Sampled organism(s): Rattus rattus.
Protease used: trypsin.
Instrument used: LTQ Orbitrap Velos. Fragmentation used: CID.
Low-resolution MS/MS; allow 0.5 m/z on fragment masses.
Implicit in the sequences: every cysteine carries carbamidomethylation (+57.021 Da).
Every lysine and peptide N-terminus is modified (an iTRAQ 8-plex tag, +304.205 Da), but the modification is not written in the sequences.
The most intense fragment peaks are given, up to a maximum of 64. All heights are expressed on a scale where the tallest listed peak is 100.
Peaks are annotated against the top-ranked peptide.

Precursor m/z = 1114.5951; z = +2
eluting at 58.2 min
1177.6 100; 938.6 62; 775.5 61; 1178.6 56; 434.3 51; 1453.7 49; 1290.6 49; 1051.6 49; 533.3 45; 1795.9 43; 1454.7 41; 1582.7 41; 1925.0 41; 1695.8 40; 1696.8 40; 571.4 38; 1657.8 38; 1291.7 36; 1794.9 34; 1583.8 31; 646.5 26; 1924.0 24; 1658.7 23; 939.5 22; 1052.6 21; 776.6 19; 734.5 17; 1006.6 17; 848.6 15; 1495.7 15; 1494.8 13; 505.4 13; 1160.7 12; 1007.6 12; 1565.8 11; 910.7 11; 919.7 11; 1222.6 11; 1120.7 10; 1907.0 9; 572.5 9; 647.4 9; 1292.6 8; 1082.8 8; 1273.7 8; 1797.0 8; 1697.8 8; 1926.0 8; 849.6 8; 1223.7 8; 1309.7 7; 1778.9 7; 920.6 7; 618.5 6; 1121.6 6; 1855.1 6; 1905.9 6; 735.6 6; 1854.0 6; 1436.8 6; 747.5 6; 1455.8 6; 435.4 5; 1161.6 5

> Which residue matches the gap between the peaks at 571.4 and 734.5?
Peak-to-peak difference 163.1; matches tyrosine (Y), residue mass 163.1.

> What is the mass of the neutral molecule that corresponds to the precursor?
2227.176 Da, found by subtracting 1.00728 from the m/z and multiplying the difference by 2.

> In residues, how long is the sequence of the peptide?
A total of 17 residues.

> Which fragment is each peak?
m/z 571.4: y5
m/z 734.5: y6 +Y
m/z 919.7: y8 +AN
m/z 1006.6: y9 +S
m/z 1120.7: y10 +N
m/z 1177.6: y11 +G
m/z 1290.6: y12 +L
m/z 1453.7: y13 +Y
m/z 1582.7: y14 +E
m/z 1695.8: y15 +L
m/z 1794.9: y16 +V
m/z 434.3: b1 +E
m/z 533.3: b2 +V
m/z 646.5: b3 +L
m/z 775.5: b4 +E
m/z 938.6: b5 +Y
m/z 1051.6: b6 +L
m/z 1222.6: b8 +GN
m/z 1309.7: b9 +S
m/z 1494.8: b11 +AN
m/z 1657.8: b12 +Y
m/z 1854.0: b14 +PV
m/z 1273.7: y12-NH3
m/z 1436.8: y13-NH3
m/z 1565.8: y14-NH3
m/z 1924.0: b15-NH3
m/z 505.4: a2
m/z 618.5: a3
m/z 747.5: a4
m/z 848.6: y7 or y15++
m/z 435.4: b1 iso1
m/z 572.5: y5 iso1
m/z 647.4: b3 iso1
m/z 735.6: y6 iso1
m/z 776.6: b4 iso1
m/z 939.5: b5 iso1
m/z 1007.6: y9 iso1
m/z 1052.6: b6 iso1
m/z 1121.6: y10 iso1
m/z 1178.6: y11 iso1
m/z 1223.7: b8 iso1
m/z 1291.7: y12 iso1
m/z 1454.7: y13 iso1
m/z 1495.7: b11 iso1
m/z 1583.8: y14 iso1
m/z 1658.7: b12 iso1
m/z 1696.8: y15 iso1
m/z 1795.9: y16 iso1
m/z 1855.1: b14 iso1

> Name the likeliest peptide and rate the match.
{"EVLEYLGNSANYPVSIR": 0.99}